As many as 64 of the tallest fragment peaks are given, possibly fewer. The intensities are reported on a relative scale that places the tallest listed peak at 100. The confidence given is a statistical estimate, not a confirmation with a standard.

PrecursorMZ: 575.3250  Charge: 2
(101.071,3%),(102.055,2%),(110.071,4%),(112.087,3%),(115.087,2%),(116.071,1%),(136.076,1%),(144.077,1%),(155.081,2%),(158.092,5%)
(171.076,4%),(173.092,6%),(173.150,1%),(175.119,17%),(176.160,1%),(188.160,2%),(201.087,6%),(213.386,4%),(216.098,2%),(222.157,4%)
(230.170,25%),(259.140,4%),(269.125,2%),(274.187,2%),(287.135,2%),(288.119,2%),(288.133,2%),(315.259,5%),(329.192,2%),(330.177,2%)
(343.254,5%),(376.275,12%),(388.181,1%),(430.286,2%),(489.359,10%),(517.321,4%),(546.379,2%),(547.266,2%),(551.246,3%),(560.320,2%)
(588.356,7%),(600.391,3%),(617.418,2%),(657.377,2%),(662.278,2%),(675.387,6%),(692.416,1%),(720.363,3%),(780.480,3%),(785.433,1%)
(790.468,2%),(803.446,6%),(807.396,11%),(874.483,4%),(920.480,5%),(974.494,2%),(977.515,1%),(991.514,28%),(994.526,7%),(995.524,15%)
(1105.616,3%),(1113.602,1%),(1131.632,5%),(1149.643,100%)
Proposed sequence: [+229.1629]-LSSASQATR, 99%
Error: +0.2 ppm; Explained intensity: 58%; Protein match: Plakophilin-3 (PKP3, Q9Y446); Residues: 485-493; Species: Homo sapiens; Observed mass: 1148.635 Da; Termini: one end was not made by the enzyme; Order taken from the database: none
Annotation: 175.119 y(1); 720.363 y(7); 807.396 y(8); 343.254 b(1); 430.286 b(2); 517.321 b(3); 588.356 b(4); 675.387 b(5); 803.446 b(6); 874.483 b(7); 158.092 y(1)-NH3; 259.140 y(2)-NH3; 329.192 y(3)-H2O; 330.177 y(3)-NH3; 657.377 b(5)-H2O; 785.433 b(6)-H2O; 315.259 a(1); 1149.643 p; 269.125 internal ASQ-H2O; 287.135 internal ASQ; 388.181 internal SQAT; 101.071 Q immonium; 112.087 R-NH3 immonium; 230.170 intact tag

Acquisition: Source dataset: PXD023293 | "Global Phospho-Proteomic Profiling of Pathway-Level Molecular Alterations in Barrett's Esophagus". Species sampled: Homo sapiens. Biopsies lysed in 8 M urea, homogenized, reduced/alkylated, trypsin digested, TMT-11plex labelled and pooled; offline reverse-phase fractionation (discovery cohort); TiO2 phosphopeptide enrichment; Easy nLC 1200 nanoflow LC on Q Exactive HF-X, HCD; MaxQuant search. Sample details: material: esophageal biopsy; multiplexed: Barrett's esophagus, paired adjacent normal and non-Barrett's control biopsies. The peptides result from digestion with trypsin. Instrument = Q Exactive HF-X. Multiply charged fragments may be listed at their singly charged m/z, since the data were charge-deconvoluted.